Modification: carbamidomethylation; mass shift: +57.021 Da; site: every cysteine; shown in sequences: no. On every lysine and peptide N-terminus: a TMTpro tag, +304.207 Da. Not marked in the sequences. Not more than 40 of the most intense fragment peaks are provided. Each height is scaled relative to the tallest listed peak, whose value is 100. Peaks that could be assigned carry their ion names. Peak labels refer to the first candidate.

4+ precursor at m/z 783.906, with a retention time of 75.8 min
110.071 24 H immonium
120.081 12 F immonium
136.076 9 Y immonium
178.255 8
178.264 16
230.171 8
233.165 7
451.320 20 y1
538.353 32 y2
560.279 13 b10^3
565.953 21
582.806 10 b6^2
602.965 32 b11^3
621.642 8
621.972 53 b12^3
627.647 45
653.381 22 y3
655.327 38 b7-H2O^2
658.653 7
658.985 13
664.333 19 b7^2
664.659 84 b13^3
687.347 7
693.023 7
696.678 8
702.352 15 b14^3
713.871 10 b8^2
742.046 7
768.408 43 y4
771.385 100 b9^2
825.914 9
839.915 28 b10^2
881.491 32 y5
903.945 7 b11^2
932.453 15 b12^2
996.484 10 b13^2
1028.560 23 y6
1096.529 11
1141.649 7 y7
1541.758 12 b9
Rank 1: TREYFYYVDHQGQLFLDDSK
Posterior probability: 99%
Lower-ranked matches: none in contention
Mods: only the fixed ones
Molecular formula: C132[13C]14H212N30[15N]4O42
Theoretical neutral mass: 3131.5849 Da
Explained intensity: 79%
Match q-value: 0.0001
Precursor neutral mass: 3131.595 Da

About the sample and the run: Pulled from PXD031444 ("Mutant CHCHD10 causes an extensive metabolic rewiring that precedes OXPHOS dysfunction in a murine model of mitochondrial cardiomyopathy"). Sample: Mus musculus. Conditions of this sample: material: heart. Proteolysis was carried out with trypsin. Data were collected with HCD fragmentation on Orbitrap Fusion Lumos.